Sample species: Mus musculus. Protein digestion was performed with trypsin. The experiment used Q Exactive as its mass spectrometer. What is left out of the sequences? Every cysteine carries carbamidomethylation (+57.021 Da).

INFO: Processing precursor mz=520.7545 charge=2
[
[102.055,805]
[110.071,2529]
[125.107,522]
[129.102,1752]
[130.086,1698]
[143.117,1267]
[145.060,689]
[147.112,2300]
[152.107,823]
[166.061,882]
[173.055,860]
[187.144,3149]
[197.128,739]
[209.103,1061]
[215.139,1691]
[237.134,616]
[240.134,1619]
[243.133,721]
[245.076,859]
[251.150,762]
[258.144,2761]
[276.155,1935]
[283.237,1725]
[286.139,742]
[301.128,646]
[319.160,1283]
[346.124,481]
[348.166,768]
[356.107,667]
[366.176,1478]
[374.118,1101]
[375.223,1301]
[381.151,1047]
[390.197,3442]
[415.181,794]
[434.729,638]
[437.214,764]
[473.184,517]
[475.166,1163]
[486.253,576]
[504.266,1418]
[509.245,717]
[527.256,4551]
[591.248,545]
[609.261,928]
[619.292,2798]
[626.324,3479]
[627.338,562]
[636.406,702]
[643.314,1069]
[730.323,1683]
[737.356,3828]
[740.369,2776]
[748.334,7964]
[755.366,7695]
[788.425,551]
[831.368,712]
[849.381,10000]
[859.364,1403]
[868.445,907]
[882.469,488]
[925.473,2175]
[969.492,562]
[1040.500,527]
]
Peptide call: DGIEVHAGDK
Confidence: 99%
Modified residues: none
Calculated monoisotopic mass: 1039.4934 Da
Explained intensity: 45%
Backbone bonds with an ion: 8 of 9
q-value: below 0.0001
Source protein: Titin (Ttn, A2ASS6)
Residues: 2216-2225
Protein's organism: Mus musculus
Observed mass: 1039.494 Da
Annotation:
imm(E) 102.055
imm(H) 110.071
y1-H2O 129.102
y1-NH3 130.086
a2 145.060
y1 147.112
b2 173.055
a3 258.144
b3 286.139
y3 319.160
int(EVH-H2O) 348.166
int(EVH) 366.176
int(HAGD) 381.151
y4 390.197
b4 415.181
y8(2+) 434.729
int(EVHA) 437.214
y5-H2O 509.245
y5 527.256
y6 626.324
y7-H2O 737.356
y7 755.366
y8 868.445
y9 925.473
precursor 1040.500